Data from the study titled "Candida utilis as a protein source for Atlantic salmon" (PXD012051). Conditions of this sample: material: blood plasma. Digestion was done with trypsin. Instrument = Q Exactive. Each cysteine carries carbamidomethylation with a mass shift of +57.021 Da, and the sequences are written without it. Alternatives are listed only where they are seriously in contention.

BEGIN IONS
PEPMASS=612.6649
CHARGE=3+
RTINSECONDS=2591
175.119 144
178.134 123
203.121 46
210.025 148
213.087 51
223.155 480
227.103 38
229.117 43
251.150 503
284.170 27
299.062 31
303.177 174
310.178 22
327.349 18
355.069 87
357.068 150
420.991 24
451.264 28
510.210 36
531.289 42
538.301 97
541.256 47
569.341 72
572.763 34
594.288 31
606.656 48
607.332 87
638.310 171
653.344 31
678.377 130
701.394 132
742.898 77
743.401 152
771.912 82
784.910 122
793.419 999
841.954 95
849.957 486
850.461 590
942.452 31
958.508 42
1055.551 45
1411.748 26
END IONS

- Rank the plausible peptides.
  HLTEQLRQEGIVEAGR (confidence 99%)

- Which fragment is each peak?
  175.119 -> y1 | 303.177 -> y3 | 531.289 -> y5 | 701.394 -> y7 | 958.508 -> y9 | 678.377 -> y12^2+ | 742.898 -> y13^2+ | 793.419 -> y14^2+ | 849.957 -> y15^2+ | 251.150 -> b2 | 653.344 -> b11^2+ | 784.910 -> y14-17^2+ | 223.155 -> a2 | 606.656 -> precursor-18^3+ | 229.117 -> internal VE | 850.461 -> y15^2+ 13C

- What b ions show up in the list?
  b2 and b11.

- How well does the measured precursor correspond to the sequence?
  The theoretical m/z is 612.6623, which gives an error of +4.3 ppm.